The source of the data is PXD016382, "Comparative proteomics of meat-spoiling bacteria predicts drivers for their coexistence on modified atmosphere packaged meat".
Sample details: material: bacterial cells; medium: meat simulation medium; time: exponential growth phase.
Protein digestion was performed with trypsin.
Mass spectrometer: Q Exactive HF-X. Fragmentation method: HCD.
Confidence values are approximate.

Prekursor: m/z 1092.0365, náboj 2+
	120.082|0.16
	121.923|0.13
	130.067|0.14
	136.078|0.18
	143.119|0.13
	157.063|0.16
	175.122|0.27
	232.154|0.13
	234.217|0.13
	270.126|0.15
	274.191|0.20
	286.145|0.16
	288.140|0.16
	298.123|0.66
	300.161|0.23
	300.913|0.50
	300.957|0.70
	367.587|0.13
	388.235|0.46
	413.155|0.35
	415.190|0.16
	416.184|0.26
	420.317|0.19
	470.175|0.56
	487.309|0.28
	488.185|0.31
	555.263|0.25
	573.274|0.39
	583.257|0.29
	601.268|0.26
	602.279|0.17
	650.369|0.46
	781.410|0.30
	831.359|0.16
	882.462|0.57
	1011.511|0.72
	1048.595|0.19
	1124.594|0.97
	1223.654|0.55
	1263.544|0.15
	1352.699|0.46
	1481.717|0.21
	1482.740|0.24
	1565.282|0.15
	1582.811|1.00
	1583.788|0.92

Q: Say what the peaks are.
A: y1 +R (175.12), y2 +V (274.19), y3 +N (388.24), y4 +V (487.31), y5 +Y (650.37), y6 +M (781.41), y7 +T (882.46), y8 +E (1011.51), y9 +L (1124.59), y10 +V (1223.65), y11 +E (1352.70), y12 +E (1481.72), y13 +T (1582.81), b4 (488.19), b5 +I (601.27), b7 +TE (831.36), b2-H2O (298.12), b3-H2O (413.16), b4-H2O (470.18), b5-H2O (583.26), a2 (288.14), a5 (573.27), int DGI (286.15), Y immonium (136.08)

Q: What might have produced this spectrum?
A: EWDGITEEVLETMYVNVR
ID confidence: confident

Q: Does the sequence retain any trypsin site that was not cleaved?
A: None were missed.

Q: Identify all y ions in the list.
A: y1, y2, y3, y4, y5, y6, y7, y8, y9, y10, y11, y12 and y13.

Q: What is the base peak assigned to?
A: Ion y13 is the peak at m/z 1582.811: the last 13 residues (TEEVLETMYVNVR), charge 1+.

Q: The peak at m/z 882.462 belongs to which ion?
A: Peak m/z 882.462 -> y7: the last 7 residues (TMYVNVR), charge 1+.